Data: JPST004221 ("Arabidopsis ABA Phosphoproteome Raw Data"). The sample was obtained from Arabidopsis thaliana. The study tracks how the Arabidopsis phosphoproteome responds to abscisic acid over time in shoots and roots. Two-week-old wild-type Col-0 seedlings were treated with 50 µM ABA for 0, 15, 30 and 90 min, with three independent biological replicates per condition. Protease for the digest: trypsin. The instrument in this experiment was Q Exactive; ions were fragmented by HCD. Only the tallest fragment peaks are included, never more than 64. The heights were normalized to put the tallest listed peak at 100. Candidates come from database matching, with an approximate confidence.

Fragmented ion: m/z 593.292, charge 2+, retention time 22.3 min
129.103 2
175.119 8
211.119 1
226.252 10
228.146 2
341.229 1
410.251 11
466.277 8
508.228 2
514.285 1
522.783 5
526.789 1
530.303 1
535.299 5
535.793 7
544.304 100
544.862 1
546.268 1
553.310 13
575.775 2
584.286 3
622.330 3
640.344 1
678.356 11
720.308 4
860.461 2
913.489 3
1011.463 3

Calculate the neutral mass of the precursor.
Multiplying (m/z − 1.00728) by 2 gives a neutral mass of 1184.569 Da.

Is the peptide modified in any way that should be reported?
Yes, it has phosphorylation on S4.

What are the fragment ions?
| m/z | ion |
|---|---|
| 175.119 | y1 +R |
| 466.277 | y3 +YK |
| 678.356 | y5 +PD |
| 228.146 | b2 +AR |
| 341.229 | b3 +L |
| 508.228 | b4 +S(+79.97) |
| 720.308 | b6 +PD |
| 1011.463 | b8 +YK |
| 860.461 | y7-H3PO4 |
| 211.119 | b2-NH3 |
| 410.251 | b4-H3PO4 |
| 622.330 | b6-H3PO4 |
| 913.489 | b8-H3PO4 |
| 544.304 | precursor-H3PO4²⁺ |
| 584.286 | precursor-H2O²⁺ |

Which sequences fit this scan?
* ARLS(+79.97)PDYKR - 99%

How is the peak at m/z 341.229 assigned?
mz=341.229; ion=b3; description=the first 3 residues (ARL), charge 1+

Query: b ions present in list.
b2, b3, b4, b6 and b8.

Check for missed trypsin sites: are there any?
2, on the C-terminal side of R2 and K8.